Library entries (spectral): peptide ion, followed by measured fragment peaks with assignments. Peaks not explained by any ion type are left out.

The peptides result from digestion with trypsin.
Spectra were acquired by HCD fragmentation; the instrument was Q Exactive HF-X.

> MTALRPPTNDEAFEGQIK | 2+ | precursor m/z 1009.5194
101.073 : 8 (imm(Q))
120.083 : 16 (imm(F))
129.104 : 21 (y1-H2O)
130.088 : 16 (y1-NH3)
147.115 : 38 (y1)
186.090 : 17 (int GQ)
233.099 : 6 (b2)
242.189 : 6 (y2-H2O)
260.201 : 48 (y2)
277.121 : 9 (int FE)
286.126 : 10 (b3-H2O)
297.124 : 8 (int EGQ-H2O)
304.137 : 10 (b3)
315.135 : 10 (int EGQ)
348.161 : 4 (int EAF)
370.251 : 7 (y3-H2O)
371.234 : 8 (y3-NH3)
388.262 : 10 (y3)
417.222 : 5 (b4)
428.260 : 4 (y4-NH3)
445.283 : 72 (y4)
462.205 : 8 (int FEGQ)
556.305 : 7 (b5-NH3)
573.326 : 100 (b5)
613.807 : 6 (b11(2+))
649.323 : 17 (b12(2+))
721.400 : 15 (y6)
722.857 : 11 (b13(2+))
723.358 : 18 (y13(2+))
787.383 : 15 (b14(2+))
792.438 : 12 (y7)
815.894 : 10 (b15(2+))
857.946 : 4 (y15(2+))
868.474 : 4 (b8)
871.415 : 8 (b16-NH3(2+))
879.922 : 18 (b16(2+))
880.424 : 22 (b16(2+)+i)
893.473 : 6 (y16(2+))
921.479 : 27 (y8)
936.467 : 16 (b17(2+))
1000.517 : 23 (precursor-H2O(2+))
1001.011 : 50 (precursor-NH3(2+))
1097.556 : 32 (b10)
1226.605 : 18 (b11)
1297.639 : 27 (b12)
1416.715 : 5 (a13)
1427.712 : 4 (y13-H2O)
1428.695 : 6 (y13-NH3)
1444.708 : 18 (b13)
1445.710 : 51 (y13)
1573.748 : 30 (b14)
1630.771 : 12 (b15)
1758.840 : 18 (b16)
1871.934 : 6 (b17)
1872.922 : 7 (b17+i)
Confidence: near certain, 99%

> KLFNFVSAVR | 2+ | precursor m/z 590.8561
101.109 : 10 (a1)
120.083 : 17 (imm(F))
175.122 : 22 (y1)
224.179 : 9 (b2-H2O)
225.162 : 8 (b2-NH3)
242.190 : 100 (b2)
371.249 : 7 (b3-H2O)
389.261 : 9 (b3)
432.262 : 23 (y4)
486.276 : 8 (b4-NH3)
531.331 : 28 (y5)
582.342 : 15 (precursor-NH3(2+))
678.404 : 27 (y6)
792.446 : 40 (y7)
939.517 : 94 (y8)
1052.602 : 42 (y9)
Confidence: near certain, 99%

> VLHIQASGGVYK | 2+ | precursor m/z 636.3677
101.109 : 4 (imm(K))
110.073 : 50 (imm(H))
129.104 : 88 (y1-H2O)
130.088 : 17 (y1-NH3)
136.078 : 37 (imm(Y))
147.115 : 43 (y1)
185.167 : 21 (a2)
200.107 : 3 (int QA)
202.085 : 5 (int SGG)
213.162 : 6 (b2)
223.159 : 19 (int LH-CO)
251.154 : 28 (int LH)
292.169 : 5 (y2-H2O)
301.153 : 5 (int SGGV)
310.181 : 40 (y2)
332.213 : 7 (b3-H2O)
350.223 : 78 (b3)
364.240 : 3 (int LHI)
435.314 : 4 (a4)
463.308 : 16 (b4)
521.778 : 4 (y10-NH3(2+))
530.290 : 100 (y10(2+))
586.832 : 15 (y11(2+))
610.331 : 12 (y6)
627.848 : 4 (precursor-NH3(2+))
662.409 : 5 (b6)
681.366 : 19 (y7)
791.409 : 5 (y8-H2O)
792.400 : 19 (y8-NH3)
809.426 : 39 (y8)
863.484 : 13 (b9)
922.512 : 46 (y9)
934.558 : 3 (a10)
962.556 : 11 (b10)
1059.570 : 12 (y10)
1125.625 : 3 (b11)
Confidence: near certain, 99%